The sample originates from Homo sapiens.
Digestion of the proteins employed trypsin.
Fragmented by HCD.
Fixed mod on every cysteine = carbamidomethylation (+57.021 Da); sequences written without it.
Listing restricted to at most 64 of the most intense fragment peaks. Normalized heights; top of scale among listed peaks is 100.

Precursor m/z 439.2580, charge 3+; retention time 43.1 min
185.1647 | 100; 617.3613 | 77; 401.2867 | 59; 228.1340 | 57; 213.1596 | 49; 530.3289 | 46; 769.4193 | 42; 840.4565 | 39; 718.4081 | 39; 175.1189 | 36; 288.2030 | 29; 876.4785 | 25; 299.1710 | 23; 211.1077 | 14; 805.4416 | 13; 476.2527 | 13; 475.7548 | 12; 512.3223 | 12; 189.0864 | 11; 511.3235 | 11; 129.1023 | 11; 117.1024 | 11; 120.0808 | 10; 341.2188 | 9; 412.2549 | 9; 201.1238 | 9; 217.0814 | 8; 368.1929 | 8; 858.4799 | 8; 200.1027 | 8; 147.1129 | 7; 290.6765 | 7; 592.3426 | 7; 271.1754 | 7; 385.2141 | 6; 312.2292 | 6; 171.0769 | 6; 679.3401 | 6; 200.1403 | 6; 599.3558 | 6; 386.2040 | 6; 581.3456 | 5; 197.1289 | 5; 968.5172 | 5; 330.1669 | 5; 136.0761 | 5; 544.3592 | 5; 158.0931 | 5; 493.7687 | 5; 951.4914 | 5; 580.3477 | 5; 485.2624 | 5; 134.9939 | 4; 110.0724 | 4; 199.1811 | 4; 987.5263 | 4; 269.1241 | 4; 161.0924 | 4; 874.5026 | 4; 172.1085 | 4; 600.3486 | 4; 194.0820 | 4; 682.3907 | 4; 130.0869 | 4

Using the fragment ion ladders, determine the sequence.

Given a precursor m/z of 439.2580 and a charge of 3+, the neutral mass equals 1314.752 Da.

y ladder, starting at 19.018 for water plus a proton, read from the C-terminus:
y1 175.1189: +156.1011 = R
y2 288.2030: +113.0841 = L/I
y3 401.2867: +113.0837 = L/I
y4 530.3289: +129.0422 = E
y5 617.3613: +87.0324 = S
y6 718.4081: +101.0468 = T
y7 805.4416: +87.0335 = S
y8 876.4785: +71.0369 = A
From the end of the y ladder to the whole peptide (MH+): 439.28 = a gap, left open

b-ion ladder, read starting at the N-terminus, from a single proton (1.007):
b2 213.1596: +212.1523 = tentatively L/I + V, order unknown
b3 312.2292: +99.0696 = V
b5 511.3235: +199.0943 = tentatively A + Q, order unknown

Between the cleavages of b 312.2292 and y 876.4785, by the precursor mass: 128.06 = Q

Putting the steps together: {212.1523}VQASTSELLR. This is not a full sequence. Each L may be isoleucine.

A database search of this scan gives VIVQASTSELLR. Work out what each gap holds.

212.1523: VI, 212.152 by calculation
Peptide mass: 1314.751 Da (calculated).

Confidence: near certain, 99%
What each peak is: 175.1189: y1, 288.2030: y2, 401.2867: y3, 530.3289: y4, 617.3613: y5, 718.4081: y6, 805.4416: y7, 876.4785: y8, 213.1596: b2, 312.2292: b3, 511.3235: b5, 158.0931: y1-NH3, 271.1754: y2-NH3, 512.3223: y4-H2O, 599.3558: y5-H2O, 493.7687: y9-H2O 2+, 580.3477: b6-H2O, 185.1647: a2, 161.0924: int(ST-CO), 171.0769: int(ST-H2O), 172.1085: int(QA-CO), 189.0864: int(ST), 200.1027: int(QA), 200.1403: int(VQ-CO), 217.0814: int(SE), 228.1340: int(VQ), 299.1710: int(VQA), 330.1669: int(SEL), 341.2188: int(IVQ), 386.2040: int(VQAS), 412.2549: int(IVQA)